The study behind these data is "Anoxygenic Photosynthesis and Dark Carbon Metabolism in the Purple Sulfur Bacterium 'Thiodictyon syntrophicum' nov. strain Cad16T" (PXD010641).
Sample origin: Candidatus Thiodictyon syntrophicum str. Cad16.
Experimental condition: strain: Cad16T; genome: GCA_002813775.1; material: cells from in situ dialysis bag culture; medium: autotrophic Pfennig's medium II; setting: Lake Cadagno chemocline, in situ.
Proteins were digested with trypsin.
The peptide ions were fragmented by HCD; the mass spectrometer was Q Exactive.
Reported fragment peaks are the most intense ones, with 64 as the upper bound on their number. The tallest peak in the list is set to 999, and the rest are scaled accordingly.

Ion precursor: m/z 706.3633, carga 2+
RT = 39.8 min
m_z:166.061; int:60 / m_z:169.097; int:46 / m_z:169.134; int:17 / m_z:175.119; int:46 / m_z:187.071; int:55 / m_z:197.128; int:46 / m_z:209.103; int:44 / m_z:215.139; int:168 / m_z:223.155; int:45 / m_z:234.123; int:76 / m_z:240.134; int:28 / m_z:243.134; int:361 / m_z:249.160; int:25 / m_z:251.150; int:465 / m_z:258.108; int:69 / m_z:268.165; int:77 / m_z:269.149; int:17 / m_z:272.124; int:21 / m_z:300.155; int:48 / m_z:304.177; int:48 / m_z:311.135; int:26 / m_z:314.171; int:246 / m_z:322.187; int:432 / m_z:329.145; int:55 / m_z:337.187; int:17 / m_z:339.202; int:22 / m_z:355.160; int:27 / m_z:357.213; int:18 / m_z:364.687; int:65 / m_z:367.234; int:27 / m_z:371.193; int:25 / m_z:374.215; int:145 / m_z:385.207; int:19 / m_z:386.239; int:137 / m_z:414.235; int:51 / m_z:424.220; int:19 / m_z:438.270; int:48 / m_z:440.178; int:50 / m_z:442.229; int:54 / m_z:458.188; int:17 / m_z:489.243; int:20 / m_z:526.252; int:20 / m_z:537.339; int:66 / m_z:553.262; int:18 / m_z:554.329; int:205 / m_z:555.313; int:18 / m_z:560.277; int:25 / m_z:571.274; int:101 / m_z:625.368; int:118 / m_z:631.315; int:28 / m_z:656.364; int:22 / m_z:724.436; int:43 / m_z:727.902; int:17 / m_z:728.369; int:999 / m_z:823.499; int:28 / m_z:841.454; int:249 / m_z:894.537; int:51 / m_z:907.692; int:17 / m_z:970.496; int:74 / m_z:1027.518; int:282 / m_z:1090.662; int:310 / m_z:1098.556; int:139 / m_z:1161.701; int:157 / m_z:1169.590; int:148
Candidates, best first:
  LEAAGELPAADQAR: 99%
Precursor error: +1.2 ppm; Matched intensity: 57%; Precursor neutral mass: 1410.712 Da; Order not shown by the fragments: L1-E2, Q12-A13
Peaks accounted for: 175.119 y1 | 374.215 y3 | 489.243 y4 | 560.277 y5 | 631.315 y6 | 728.369 y7 | 364.687 y7²⁺ | 841.454 y8 | 970.496 y9 | 1027.518 y10 | 1098.556 y11 | 1169.590 y12 | 243.134 b2 | 314.171 b3 | 385.207 b4 | 442.229 b5 | 571.274 b6 | 424.220 b5-H2O | 553.262 b6-H2O | 215.139 a2 | 357.213 a4 | 414.235 a5 | 169.097 int PA | 187.071 int GE | 240.134 int PAA | 258.108 int AGE | 272.124 int EAA | 300.155 int GEL | 329.145 int EAAG | 355.160 int PAAD | 371.193 int AGEL
Further peaks fit a co-eluting peptide: LHAPVAVVAPAPAAK (2+, m/z 706.42): 251.150 b2 | 322.187 b3 | 386.239 y4 | 554.329 y6 | 625.368 y7 | 724.436 y8 | 823.499 y9 | 894.537 y10 | 1090.662 y12 | 1161.701 y13